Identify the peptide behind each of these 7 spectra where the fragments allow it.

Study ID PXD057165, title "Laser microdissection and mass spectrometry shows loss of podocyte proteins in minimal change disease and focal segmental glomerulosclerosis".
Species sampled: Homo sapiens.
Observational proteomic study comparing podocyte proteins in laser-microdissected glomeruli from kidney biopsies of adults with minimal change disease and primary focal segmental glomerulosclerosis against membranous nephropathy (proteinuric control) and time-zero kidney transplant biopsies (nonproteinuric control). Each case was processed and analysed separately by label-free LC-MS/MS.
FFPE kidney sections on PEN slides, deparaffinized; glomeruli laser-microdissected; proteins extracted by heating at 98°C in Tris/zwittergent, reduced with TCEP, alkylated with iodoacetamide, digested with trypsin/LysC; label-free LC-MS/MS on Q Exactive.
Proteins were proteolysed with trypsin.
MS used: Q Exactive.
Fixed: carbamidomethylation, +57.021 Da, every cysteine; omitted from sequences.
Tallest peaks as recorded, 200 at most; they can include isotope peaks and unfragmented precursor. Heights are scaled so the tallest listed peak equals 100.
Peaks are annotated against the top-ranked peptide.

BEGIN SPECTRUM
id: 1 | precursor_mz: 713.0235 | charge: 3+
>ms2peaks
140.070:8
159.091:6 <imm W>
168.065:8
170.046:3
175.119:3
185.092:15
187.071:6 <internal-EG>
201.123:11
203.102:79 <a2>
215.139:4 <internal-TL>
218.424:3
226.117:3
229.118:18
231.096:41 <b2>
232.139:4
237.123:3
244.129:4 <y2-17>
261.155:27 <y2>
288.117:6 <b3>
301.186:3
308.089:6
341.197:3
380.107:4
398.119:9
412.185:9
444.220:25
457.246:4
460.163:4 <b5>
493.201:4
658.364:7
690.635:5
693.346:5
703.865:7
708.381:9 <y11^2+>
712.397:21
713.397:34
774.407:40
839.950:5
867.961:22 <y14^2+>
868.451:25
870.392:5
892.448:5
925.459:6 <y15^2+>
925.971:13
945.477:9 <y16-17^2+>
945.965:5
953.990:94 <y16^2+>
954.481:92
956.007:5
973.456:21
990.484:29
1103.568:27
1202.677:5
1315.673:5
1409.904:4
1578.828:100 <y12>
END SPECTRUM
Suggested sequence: TEGDGVYTLNNE(me)K(me)QWINK
How sure: long shot

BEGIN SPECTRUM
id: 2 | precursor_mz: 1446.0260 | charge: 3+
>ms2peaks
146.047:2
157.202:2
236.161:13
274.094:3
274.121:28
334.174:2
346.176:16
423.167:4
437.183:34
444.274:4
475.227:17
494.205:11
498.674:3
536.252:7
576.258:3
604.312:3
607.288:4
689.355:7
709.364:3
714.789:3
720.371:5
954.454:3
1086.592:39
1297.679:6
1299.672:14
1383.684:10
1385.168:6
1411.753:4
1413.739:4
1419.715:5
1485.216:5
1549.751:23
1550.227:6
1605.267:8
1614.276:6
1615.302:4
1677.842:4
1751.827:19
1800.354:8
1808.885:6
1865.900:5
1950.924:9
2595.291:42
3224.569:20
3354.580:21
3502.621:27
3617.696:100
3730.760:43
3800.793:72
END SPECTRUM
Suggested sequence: no confident match

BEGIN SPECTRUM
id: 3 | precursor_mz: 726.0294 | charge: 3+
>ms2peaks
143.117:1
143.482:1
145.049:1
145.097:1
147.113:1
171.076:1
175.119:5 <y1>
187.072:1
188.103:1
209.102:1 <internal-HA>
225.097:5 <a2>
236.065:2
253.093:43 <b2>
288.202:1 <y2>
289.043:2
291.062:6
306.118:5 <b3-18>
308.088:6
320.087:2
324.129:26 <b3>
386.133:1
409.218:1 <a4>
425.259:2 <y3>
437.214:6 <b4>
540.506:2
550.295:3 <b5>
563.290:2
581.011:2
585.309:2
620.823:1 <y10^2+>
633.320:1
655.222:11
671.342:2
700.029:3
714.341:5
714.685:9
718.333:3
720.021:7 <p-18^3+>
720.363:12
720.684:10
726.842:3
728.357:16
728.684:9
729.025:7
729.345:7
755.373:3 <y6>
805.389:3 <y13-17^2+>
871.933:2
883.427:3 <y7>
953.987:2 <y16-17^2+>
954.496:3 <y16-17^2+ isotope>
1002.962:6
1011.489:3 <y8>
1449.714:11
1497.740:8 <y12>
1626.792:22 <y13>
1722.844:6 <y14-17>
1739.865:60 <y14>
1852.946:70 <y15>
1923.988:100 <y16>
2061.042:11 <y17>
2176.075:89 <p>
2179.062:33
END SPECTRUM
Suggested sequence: DHALLEEQSK(me)QQSNEHLR
How sure: very likely
Monoisotopic mass: 2175.0669 Da
Error: -0.2 ppm
Intensity explained: 73%
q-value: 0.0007

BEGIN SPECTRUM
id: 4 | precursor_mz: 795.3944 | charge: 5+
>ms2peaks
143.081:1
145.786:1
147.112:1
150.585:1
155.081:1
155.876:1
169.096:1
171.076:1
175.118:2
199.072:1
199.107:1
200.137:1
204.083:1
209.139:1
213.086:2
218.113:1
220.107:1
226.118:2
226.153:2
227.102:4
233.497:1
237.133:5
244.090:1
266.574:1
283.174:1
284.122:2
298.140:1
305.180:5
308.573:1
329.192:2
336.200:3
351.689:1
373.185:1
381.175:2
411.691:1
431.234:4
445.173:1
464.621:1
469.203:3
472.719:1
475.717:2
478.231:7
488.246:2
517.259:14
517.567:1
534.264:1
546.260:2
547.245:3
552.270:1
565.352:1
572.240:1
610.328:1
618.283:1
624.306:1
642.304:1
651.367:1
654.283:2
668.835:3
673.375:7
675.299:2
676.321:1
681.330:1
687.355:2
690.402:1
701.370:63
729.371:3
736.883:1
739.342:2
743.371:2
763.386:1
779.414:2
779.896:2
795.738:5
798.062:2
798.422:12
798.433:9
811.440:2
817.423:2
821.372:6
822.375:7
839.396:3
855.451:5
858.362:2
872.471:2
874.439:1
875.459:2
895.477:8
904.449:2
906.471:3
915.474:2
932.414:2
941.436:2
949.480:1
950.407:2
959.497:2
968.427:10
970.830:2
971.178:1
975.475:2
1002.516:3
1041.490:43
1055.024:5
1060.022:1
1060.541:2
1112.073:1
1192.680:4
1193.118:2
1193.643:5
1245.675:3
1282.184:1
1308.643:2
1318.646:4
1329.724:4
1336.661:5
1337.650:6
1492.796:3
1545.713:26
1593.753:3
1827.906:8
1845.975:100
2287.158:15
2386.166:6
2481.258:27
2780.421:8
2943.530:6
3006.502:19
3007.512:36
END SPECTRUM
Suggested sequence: not identified

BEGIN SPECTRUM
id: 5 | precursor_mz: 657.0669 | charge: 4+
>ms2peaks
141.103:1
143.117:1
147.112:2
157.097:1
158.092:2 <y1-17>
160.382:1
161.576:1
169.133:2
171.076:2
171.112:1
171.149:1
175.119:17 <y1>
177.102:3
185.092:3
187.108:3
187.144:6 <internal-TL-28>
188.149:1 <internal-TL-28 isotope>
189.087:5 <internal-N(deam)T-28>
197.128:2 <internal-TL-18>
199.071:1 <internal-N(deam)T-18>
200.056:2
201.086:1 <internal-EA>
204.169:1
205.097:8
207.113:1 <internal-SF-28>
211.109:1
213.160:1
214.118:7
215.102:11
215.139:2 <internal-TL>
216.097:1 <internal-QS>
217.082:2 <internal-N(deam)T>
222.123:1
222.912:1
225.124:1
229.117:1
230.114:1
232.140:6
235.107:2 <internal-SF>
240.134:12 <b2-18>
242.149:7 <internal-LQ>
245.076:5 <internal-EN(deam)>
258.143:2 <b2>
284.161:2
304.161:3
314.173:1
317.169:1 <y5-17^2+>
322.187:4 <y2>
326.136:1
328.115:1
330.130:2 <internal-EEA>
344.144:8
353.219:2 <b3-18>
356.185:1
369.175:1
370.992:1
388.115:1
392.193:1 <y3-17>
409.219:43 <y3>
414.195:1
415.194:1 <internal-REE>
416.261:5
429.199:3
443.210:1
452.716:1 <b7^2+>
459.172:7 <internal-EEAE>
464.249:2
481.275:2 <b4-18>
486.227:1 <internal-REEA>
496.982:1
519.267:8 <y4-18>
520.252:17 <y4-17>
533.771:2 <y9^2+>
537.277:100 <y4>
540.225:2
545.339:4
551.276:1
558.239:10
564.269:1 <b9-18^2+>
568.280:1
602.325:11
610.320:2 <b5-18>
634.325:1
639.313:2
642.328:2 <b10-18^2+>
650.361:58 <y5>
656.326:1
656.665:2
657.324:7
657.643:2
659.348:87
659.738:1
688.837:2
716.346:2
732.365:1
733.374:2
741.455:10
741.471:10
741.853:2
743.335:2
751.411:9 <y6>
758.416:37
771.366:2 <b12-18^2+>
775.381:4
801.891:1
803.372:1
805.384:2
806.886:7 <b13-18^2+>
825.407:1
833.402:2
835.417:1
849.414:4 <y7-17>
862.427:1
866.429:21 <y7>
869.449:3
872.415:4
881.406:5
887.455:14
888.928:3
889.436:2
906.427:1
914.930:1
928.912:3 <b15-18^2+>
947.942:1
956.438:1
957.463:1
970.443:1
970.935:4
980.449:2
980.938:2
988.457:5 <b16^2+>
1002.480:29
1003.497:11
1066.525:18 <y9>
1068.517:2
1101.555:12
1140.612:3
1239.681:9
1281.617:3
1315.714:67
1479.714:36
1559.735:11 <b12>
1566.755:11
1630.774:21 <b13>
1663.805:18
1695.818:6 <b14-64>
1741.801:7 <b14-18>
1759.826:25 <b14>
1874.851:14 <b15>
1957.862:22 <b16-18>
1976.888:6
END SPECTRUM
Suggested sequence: EKLQEEM(ox)LQREEAEN(deam)TLQSFR
How sure: near certain
Monoisotopic mass: 2624.2388 Da
Error: -0.1 ppm
Intensity explained: 47%
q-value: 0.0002

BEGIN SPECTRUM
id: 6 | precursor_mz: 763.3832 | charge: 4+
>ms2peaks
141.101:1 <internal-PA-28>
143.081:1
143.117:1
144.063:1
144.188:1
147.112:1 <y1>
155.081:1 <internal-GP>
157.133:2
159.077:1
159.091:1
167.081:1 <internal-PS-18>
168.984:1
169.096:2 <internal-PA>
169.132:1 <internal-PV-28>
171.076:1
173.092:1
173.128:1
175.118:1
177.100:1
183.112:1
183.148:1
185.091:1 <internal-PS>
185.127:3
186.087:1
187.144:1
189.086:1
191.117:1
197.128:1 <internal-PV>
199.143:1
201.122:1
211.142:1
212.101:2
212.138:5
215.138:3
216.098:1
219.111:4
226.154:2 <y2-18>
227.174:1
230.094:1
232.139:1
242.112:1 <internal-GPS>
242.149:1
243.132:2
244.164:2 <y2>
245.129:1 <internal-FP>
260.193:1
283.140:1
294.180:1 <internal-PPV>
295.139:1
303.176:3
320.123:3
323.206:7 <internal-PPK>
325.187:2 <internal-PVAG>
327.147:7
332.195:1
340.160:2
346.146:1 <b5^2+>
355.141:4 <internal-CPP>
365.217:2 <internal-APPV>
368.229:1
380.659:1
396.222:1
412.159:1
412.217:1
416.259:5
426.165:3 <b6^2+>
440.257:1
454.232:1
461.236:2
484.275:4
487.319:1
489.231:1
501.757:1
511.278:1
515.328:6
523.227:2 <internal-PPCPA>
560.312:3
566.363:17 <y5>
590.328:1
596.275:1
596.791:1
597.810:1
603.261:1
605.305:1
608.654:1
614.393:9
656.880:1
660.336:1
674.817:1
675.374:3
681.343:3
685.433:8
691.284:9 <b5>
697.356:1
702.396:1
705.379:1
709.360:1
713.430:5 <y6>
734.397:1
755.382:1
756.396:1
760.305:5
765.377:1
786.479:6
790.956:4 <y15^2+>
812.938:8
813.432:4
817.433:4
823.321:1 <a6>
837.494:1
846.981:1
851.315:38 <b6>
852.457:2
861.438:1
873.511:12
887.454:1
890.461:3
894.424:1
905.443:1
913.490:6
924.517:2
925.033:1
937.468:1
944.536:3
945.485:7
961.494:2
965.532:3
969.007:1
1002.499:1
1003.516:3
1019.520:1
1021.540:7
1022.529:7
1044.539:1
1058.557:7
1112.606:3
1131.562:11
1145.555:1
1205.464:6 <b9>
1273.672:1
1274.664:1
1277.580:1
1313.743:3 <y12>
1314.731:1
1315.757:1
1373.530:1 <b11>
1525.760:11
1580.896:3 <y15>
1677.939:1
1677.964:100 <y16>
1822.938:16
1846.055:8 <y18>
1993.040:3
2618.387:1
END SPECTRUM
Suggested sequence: K(me)CCVECPPCPAPPVAGPSVFLFPPKPK
How sure: toss-up

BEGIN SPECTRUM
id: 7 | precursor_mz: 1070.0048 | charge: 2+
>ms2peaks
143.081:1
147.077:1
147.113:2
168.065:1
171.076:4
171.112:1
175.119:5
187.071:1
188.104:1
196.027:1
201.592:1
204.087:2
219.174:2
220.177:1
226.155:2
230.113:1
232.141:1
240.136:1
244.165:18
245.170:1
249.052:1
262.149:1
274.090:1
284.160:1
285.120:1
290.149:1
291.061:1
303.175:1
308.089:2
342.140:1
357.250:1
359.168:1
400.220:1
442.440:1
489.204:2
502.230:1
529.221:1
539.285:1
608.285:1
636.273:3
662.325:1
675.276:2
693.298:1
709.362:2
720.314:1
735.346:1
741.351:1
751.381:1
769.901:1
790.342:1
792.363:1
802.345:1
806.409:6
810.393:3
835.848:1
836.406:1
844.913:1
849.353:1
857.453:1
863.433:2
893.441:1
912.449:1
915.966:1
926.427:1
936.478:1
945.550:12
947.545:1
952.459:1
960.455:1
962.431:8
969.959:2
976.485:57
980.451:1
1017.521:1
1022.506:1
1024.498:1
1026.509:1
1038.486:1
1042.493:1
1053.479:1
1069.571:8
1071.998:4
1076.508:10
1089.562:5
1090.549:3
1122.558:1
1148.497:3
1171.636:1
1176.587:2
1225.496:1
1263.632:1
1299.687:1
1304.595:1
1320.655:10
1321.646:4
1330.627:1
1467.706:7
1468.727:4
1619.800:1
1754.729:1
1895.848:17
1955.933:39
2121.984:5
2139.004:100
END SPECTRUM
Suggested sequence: no reliable match